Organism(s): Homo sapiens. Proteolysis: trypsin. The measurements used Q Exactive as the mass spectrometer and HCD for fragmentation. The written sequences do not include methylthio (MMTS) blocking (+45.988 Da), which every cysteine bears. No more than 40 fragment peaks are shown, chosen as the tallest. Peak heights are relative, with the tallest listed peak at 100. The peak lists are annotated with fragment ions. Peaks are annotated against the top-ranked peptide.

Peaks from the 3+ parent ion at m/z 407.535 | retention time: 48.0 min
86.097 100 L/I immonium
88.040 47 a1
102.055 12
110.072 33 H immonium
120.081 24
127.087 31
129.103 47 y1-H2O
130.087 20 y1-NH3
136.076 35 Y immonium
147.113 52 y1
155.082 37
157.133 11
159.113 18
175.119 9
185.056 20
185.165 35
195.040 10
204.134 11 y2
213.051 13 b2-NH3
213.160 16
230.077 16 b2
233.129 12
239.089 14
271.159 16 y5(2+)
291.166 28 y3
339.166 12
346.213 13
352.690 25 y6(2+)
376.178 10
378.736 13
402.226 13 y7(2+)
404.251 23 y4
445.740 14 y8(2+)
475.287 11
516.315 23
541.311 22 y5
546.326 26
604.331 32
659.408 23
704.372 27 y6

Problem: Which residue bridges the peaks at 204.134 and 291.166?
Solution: The peaks are 87.032 apart, matching serine (S) with residue mass 87.032.

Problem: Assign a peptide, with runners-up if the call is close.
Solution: DNTSVYHISGK
Match probability: 99%
Other contenders: -

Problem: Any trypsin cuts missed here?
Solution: There are none.

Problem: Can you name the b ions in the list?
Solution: b2.

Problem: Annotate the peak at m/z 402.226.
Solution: The peak at m/z 402.226 is the ion y7(2+), which here means the last 7 residues (VYHISGK), charge 2+.

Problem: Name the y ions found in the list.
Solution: y1, y2, y3, y4, y5, y6, y7 and y8.